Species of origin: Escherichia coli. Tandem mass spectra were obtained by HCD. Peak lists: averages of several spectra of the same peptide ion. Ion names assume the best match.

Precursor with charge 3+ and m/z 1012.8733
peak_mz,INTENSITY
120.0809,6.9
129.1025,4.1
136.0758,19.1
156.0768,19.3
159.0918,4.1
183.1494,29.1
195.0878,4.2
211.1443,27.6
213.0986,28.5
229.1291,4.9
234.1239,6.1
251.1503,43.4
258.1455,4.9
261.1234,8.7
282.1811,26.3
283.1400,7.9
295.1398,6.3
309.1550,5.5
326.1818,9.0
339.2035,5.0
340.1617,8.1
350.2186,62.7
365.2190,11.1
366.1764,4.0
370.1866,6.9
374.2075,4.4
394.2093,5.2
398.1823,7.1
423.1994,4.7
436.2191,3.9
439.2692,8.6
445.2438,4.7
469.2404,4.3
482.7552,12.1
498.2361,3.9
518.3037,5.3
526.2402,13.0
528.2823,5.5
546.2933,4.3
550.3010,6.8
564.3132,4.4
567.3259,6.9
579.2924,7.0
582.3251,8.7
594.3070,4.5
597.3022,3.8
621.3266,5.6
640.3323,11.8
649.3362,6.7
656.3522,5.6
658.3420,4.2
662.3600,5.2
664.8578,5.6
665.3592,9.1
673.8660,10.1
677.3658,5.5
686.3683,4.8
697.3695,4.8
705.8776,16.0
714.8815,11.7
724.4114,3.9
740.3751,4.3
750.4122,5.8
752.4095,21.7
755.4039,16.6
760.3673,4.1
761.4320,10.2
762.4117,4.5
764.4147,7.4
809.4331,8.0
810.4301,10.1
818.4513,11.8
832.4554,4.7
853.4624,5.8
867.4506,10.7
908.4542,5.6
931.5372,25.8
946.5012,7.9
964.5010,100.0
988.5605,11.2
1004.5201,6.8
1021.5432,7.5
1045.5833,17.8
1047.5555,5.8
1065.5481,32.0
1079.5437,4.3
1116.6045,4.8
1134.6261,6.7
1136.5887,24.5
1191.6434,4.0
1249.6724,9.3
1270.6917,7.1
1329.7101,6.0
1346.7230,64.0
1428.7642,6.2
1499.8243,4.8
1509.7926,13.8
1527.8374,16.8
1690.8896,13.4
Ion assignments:
y1 +H	156.0768
y2 +G	213.0986
y3 +I	326.1818
y4 +L	439.2692
y5 +Q	567.3259
y7 +GW	810.4301
y8 +G	867.4506
y9 +P	964.5010
y9²⁺	482.7552
y10 +T	1065.5481
y11 +A	1136.5887
y12 +L	1249.6724
y13 +P	1346.7230
y13²⁺	673.8660
y14 +Y	1509.7926
y14²⁺	755.4039
b2 +LH	251.1503
b3 +V	350.2186
b5 +PA	518.3037
b7 +GS	662.3600
b8 +V	761.4320
b9 +G	818.4513
b10 +I	931.5372
b11 +G	988.5605
b12 +G	1045.5833
b14 +PQ	1270.6917
b15²⁺ +T	686.3683
b16 +G	1428.7642
b16²⁺	714.8815
b17 +V	1527.8374
b17²⁺	764.4147
b18 +Y	1690.8896
y2-H2O	195.0878
y5-NH3	550.3010
y13-NH3	1329.7101
y13-H2O²⁺	664.8578
y13-NH3²⁺	665.3592
b15-H2O²⁺	677.3658
b16-H2O²⁺	705.8776
a17	1499.8243
int(PL-CO)	183.1494
int(PL)	211.1443
int(TGV)	258.1455
int(YP)	261.1234
int(PLA)	282.1811
int(GPQ)	283.1400
int(GGPQ)	340.1617
int(YPL)	374.2075
int(PGGW)	398.1823
int(YPLA)	445.2438
int(PAGSVG)	469.2404
int(PGGWQ)	526.2402
imm(Y)	136.0758
imm(W)	159.0918
Match: LHVPAGSVGIGGPQTGVYPLATPGGWQLIGH (prob. 99%)
Modified residues: none; Intensity explained: 76%